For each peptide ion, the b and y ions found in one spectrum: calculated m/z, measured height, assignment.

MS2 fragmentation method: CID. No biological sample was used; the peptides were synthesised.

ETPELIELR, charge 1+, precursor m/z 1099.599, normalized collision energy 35
add_peak(970.557, 100.0) = y8
add_peak(925.488, 4.0) = b8
add_peak(869.509, 27.0) = y7
add_peak(812.404, 7.0) = b7
add_peak(772.456, 4.0) = y6
add_peak(683.361, 7.0) = b6
add_peak(643.414, 67.0) = y5
add_peak(570.277, 6.0) = b5
add_peak(530.330, 3.0) = y4
add_peak(457.193, 1.0) = b4
add_peak(417.246, 3.0) = y3

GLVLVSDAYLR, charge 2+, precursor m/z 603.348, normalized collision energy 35
add_peak(1035.583, 4.0) = y9
add_peak(1031.577, 13.0) = b10
add_peak(936.515, 36.0) = y8
add_peak(918.493, 13.0) = b9
add_peak(823.431, 59.0) = y7
add_peak(755.430, 14.0) = b8
add_peak(724.362, 100.0) = y6
add_peak(684.393, 5.0) = b7
add_peak(637.330, 28.0) = y5
add_peak(574.837, 5.0) = y10 2+
add_peak(569.366, 17.0) = b6
add_peak(522.303, 9.0) = y4
add_peak(518.295, 23.0) = y9 2+
add_peak(482.334, 57.0) = b5
add_peak(468.761, 6.0) = y8 2+
add_peak(451.266, 19.0) = y3
add_peak(383.265, 28.0) = b4
add_peak(288.203, 10.0) = y2
add_peak(270.181, 22.0) = b3
add_peak(175.119, 2.0) = y1

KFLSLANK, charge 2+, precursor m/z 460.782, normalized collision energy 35
add_peak(792.461, 100.0) = y7
add_peak(774.451, 6.0) = b7
add_peak(660.408, 7.0) = b6
add_peak(645.393, 58.0) = y6
add_peak(589.371, 7.0) = b5
add_peak(532.309, 27.0) = y5
add_peak(476.287, 2.0) = b4
add_peak(445.277, 11.0) = y4
add_peak(396.734, 2.0) = y7 2+
add_peak(389.255, 7.0) = b3
add_peak(387.729, 2.0) = b7 2+
add_peak(332.193, 7.0) = y3
add_peak(276.171, 8.0) = b2
add_peak(261.156, 7.0) = y2
add_peak(147.113, 3.0) = y1

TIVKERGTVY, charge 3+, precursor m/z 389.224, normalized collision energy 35
add_peak(532.809, 4.0) = y9 2+
add_peak(492.795, 79.0) = b9 2+
add_peak(476.267, 100.0) = y8 2+
add_peak(314.207, 3.0) = b3
add_peak(215.139, 13.0) = b2
add_peak(182.081, 18.0) = y1

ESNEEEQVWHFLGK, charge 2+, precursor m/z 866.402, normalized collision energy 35
add_peak(1585.692, 21.7) = b13
add_peak(1528.670, 30.4) = b12
add_peak(1415.586, 13.0) = b11
add_peak(1272.637, 26.1) = y10
add_peak(1268.518, 26.1) = b10
add_peak(1143.595, 30.4) = y9
add_peak(1131.459, 13.0) = b9
add_peak(1014.552, 30.4) = y8
add_peak(945.380, 17.4) = b8
add_peak(886.493, 34.8) = y7
add_peak(846.311, 8.7) = b7
add_peak(801.881, 30.4) = y13 2+
add_peak(793.350, 8.7) = b13 2+
add_peak(787.425, 100.0) = y6
add_peak(758.365, 21.7) = y12 2+
add_peak(718.253, 8.7) = b6
add_peak(701.344, 8.7) = y11 2+
add_peak(636.822, 8.7) = y10 2+
add_peak(634.763, 8.7) = b10 2+
add_peak(601.346, 60.9) = y5
add_peak(589.210, 4.3) = b5
add_peak(572.301, 8.7) = y9 2+
add_peak(464.287, 34.8) = y4
add_peak(460.167, 4.3) = b4
add_peak(443.750, 4.3) = y7 2+
add_peak(317.218, 13.0) = y3

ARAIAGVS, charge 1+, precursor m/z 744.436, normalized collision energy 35
add_peak(673.399, 3.0) = y7
add_peak(639.394, 100.0) = b7
add_peak(540.325, 26.0) = b6
add_peak(483.304, 9.0) = b5
add_peak(446.261, 4.0) = y5
add_peak(412.267, 12.0) = b4
add_peak(333.177, 1.0) = y4
add_peak(299.183, 5.0) = b3
add_peak(228.146, 4.0) = b2

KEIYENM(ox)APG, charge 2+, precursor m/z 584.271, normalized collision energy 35
add_peak(995.450, 100.0) = b8
add_peak(924.413, 7.0) = b7
add_peak(910.398, 1.0) = y8
add_peak(797.313, 8.0) = y7
add_peak(777.378, 2.0) = b6
add_peak(663.335, 9.0) = b5
add_peak(634.250, 4.0) = y6
add_peak(546.755, 8.0) = b9 2+
add_peak(534.292, 5.0) = b4
add_peak(505.208, 7.0) = y5
add_peak(498.229, 6.0) = b8 2+
add_peak(462.710, 5.0) = b7 2+
add_peak(371.229, 7.0) = b3
add_peak(244.129, 3.0) = y3
add_peak(173.092, 12.0) = y2

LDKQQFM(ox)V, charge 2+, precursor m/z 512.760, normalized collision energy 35
add_peak(911.429, 7.4) = y7
add_peak(907.434, 10.3) = b7
add_peak(796.402, 25.0) = y6
add_peak(760.399, 22.1) = b6
add_peak(668.307, 7.4) = y5
add_peak(613.330, 17.7) = b5
add_peak(540.249, 7.4) = y4
add_peak(485.272, 47.1) = b4
add_peak(456.218, 36.8) = y7 2+
add_peak(454.221, 100.0) = b7 2+
add_peak(412.190, 29.4) = y3
add_peak(398.705, 16.2) = y6 2+
add_peak(380.703, 2.9) = b6 2+
add_peak(357.213, 7.4) = b3
add_peak(265.122, 13.2) = y2
add_peak(229.118, 8.8) = b2

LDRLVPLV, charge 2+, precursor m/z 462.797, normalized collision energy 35
add_peak(811.504, 3.0) = y7
add_peak(807.509, 25.0) = b7
add_peak(696.477, 2.0) = y6
add_peak(694.425, 2.0) = b6
add_peak(597.372, 96.0) = b5
add_peak(498.303, 2.0) = b4
add_peak(427.292, 4.0) = y4
add_peak(406.255, 4.0) = y7 2+
add_peak(404.258, 100.0) = b7 2+
add_peak(385.219, 2.0) = b3
add_peak(348.742, 4.0) = y6 2+
add_peak(347.716, 10.0) = b6 2+
add_peak(328.223, 92.0) = y3
add_peak(231.170, 2.0) = y2
add_peak(229.118, 2.0) = b2